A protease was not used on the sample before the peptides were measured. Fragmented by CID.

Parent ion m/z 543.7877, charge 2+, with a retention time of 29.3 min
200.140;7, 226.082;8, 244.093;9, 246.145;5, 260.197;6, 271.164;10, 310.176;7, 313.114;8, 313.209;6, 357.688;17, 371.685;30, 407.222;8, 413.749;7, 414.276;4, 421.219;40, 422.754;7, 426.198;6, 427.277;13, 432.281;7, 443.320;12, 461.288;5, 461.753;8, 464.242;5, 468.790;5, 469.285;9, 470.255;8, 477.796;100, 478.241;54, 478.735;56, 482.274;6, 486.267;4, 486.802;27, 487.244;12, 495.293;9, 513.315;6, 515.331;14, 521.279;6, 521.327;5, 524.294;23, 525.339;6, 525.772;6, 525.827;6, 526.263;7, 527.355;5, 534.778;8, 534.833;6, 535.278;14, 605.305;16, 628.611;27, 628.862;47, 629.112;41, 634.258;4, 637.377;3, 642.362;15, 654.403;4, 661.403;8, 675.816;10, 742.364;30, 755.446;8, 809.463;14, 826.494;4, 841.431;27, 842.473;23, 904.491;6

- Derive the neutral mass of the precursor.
  It comes to 1085.561 Da, via (m/z − 1.00728) × 2.

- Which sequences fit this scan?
  SRTPYHVNL
Confidence: highly likely

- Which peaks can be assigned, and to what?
  y2 at 246.145, y4 at 482.274, b5 at 605.305, b6 at 742.364, b6^2+ at 371.685, b7 at 841.431, b7^2+ at 421.219, b8^2+ at 478.241, parent-H2O^2+ at 534.778, parent-NH3^2+ at 535.278